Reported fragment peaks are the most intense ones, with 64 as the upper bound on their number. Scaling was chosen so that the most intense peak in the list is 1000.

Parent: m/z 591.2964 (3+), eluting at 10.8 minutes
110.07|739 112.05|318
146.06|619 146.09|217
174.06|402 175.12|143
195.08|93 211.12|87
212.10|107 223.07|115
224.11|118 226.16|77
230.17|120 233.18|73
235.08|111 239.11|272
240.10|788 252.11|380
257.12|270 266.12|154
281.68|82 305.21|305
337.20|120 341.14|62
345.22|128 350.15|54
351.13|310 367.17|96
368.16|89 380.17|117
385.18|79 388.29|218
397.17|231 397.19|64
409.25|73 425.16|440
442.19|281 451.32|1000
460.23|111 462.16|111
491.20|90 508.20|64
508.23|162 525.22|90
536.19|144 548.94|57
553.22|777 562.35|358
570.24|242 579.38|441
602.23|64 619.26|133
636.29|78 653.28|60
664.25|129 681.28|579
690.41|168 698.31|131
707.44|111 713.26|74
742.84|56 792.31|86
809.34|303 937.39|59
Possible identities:
  (ac)-MNHQQQQQQQK(tmtpro) - 99%
Formula: C66[13C]7H119N23[15N]2O24S; Theoretical neutral mass: 1770.8756 Da; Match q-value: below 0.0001; Protein match: Ubiquitin carboxyl-terminal hydrolase 7 (USP7, Q93009); Position in protein: 1-11; Organism: Homo sapiens; Measured neutral mass: 1770.867 Da; Order taken from the database: N2-H3
Peak identities: y1 at 451.32; y1 2+ at 226.16; y2 at 579.38; y3 at 707.44; b1 at 174.06; b3 at 425.16; b4 at 553.22; b5 at 681.28; b5 2+ at 341.14; b6 at 809.34; b7 at 937.39; y2-NH3 at 562.35; y2-NH3 2+ at 281.68; y3-NH3 at 690.41; b4-NH3 at 536.19; b5-NH3 at 664.25; b6-NH3 at 792.31; a1 at 146.06; a3 at 397.17; a4 at 525.22; a5 at 653.28; NH-CO internal at 224.11; NH internal at 252.11; QQ internal at 257.12; HQ internal at 266.12; NHQ internal at 380.17; QQQ internal at 385.18; NHQQ internal at 508.23; immonium H at 110.07; whole tag at 305.21

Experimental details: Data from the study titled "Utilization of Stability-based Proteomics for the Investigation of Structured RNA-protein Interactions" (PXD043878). The sample was sourced from Homo sapiens. Recorded for this sample: strain: LNCaP; material: nuclear lysate. Proteins were proteolysed with trypsin. Fragment spectra were generated by HCD and measured on Orbitrap Exploris 480.